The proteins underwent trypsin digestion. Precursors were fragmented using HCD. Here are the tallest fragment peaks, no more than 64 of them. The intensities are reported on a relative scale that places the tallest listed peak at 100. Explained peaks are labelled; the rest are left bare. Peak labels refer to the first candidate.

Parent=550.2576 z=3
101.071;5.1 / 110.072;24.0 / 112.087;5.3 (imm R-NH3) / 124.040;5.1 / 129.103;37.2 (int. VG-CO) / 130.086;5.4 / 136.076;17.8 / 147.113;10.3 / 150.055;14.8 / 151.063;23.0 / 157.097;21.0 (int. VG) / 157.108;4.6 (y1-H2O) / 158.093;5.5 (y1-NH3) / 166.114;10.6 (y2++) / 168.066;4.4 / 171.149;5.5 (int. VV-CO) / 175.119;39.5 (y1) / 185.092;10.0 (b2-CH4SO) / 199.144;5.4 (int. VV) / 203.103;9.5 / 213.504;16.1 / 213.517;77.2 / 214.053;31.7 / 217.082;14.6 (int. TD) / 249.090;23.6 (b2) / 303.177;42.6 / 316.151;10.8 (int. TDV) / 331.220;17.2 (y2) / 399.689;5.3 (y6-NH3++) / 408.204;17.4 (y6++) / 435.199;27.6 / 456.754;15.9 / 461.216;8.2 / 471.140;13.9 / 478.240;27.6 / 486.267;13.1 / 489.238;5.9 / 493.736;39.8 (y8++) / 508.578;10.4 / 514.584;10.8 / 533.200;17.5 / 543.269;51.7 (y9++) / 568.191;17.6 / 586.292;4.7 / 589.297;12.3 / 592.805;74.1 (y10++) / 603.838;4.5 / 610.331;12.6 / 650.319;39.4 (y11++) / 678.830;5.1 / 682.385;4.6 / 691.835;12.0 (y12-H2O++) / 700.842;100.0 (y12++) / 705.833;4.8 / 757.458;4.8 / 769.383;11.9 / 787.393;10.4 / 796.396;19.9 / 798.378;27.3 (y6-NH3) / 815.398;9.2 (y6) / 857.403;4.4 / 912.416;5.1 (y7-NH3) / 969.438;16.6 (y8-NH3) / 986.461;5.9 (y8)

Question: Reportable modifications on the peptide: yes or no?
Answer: Reportable modification: yes; oxidation on M2.

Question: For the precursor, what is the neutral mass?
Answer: The expression (m/z − 1.00728) × 3 evaluates to 1647.751 Da.

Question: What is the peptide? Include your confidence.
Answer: TM[+15.9949]TDVVGNPEEERR
Conf.: 0.99